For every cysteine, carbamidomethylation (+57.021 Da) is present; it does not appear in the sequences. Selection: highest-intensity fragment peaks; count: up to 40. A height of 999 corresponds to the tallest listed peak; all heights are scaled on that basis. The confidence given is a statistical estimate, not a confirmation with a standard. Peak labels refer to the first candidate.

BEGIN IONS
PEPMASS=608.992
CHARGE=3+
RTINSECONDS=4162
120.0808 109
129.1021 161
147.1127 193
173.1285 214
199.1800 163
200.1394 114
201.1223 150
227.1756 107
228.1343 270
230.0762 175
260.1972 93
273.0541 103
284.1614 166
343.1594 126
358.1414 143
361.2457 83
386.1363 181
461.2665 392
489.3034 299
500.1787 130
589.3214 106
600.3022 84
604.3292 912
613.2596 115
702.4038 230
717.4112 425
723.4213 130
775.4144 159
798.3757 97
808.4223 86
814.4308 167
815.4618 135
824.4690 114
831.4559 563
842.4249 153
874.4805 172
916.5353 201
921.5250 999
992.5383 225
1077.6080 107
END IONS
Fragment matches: 723.4213 (y6+) | 824.4690 (y7+) | 921.5250 (y8+) | 461.2665 (y8++) | 1077.6080 (y10+) | 201.1223 (b2+) | 284.1614 (b3-H2O+) | 173.1285 (a2+)
Candidate: LSTVDMTGVPTLANLHR (90%)
Modified residues: none
Chemical formula: C78H133N23O25S
Theoretical neutral mass: 1823.9564 Da
Intensity explained: 27%
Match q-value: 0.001
Protein: Phosphatidylglycerophosphatase and protein-tyrosine phosphatase 1 (Ptpmt1, P0C089)
Position in protein: 97-113

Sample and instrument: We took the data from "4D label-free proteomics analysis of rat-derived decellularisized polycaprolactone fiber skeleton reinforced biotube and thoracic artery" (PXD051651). The sample was sourced from Rattus norvegicus. Experimental condition: material: decellularized polycaprolactone fiber reinforced biotube. The digesting enzyme was trypsin. Instrument used: Orbitrap Fusion. Fragmentation used: HCD.